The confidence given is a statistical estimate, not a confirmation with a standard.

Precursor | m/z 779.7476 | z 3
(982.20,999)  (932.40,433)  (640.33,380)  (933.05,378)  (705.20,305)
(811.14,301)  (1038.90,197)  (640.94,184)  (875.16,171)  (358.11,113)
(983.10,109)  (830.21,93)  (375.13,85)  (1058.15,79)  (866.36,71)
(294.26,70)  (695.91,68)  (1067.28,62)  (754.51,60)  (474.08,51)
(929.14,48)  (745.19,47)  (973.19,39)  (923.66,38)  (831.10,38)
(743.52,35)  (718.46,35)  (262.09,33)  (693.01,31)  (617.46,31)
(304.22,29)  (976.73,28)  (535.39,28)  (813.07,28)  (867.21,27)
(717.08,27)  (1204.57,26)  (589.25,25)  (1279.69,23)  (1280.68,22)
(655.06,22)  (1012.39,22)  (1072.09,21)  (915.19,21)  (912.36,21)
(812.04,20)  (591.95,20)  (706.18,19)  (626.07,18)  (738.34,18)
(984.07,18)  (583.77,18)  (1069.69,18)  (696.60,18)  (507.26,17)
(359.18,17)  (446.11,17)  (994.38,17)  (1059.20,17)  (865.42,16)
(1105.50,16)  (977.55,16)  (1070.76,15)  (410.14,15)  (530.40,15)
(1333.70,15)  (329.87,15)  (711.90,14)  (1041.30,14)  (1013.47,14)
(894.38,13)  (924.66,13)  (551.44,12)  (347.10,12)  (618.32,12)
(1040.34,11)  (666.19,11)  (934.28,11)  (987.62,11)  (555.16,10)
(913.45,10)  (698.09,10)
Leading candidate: (cam)-M(ox)GLVDQLVEPLGPGIKSPEER
Certainty: 90%
Modified residues: carbamidomethylation on the N-terminus and oxidation on M1 | Monoisotopic mass: 2336.2046 Da | Precursor mass error: +7.0 ppm | Source protein: Trifunctional enzyme subunit alpha, mitochondrial (Hadha, Q8BMS1) | Species: Mus musculus | Measured neutral mass: 2336.221 Da | Order not shown by the fragments: M1-G2, P10-G12, G14-I15, K16-R21
Fragment annotation: 262.09 (b2) | 375.13 (b3) | 474.08 (b4) | 589.25 (b5) | 640.33 (y12 2+) | 705.20 (y13 2+) | 717.08 (b6) | 745.19 (y6) | 754.51 (y14 2+) | 811.14 (y15 2+) | 830.21 (b7) | 831.10 (b7 isotope) | 875.16 (y16 2+) | 912.36 (b8-NH3) | 913.45 (b8-NH3 isotope) | 915.19 (y8) | 929.14 (b8) | 932.40 (y17 2+) | 982.20 (y18 2+) | 1012.39 (y9) | 1013.47 (y9 isotope) | 1038.90 (y19 2+) | 1279.69 (y12) | 1280.68 (y12 isotope)

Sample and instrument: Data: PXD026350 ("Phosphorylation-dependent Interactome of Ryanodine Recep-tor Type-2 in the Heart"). This sample is of Mus musculus origin. The study maps proteins that bind the cardiac ryanodine receptor RyR2 in mouse ventricles and asks how phosphorylation at serine 2814 changes these interactions. Wild-type ventricular lysates were pulled down with anti-RyR2 antibody, IgG isotype control or beads only. Parallel anti-RyR2 pull-downs were done from wild-type, S2814A (non-phosphorylatable) and S2814D (phosphomimetic) knock-in mice. Sample conditions: material: heart ventricle lysate. Digestion: trypsin. Instrument used: LTQ Orbitrap Discovery. Fragmentation used: CID. The fragment scans are low resolution (about ±0.5 m/z).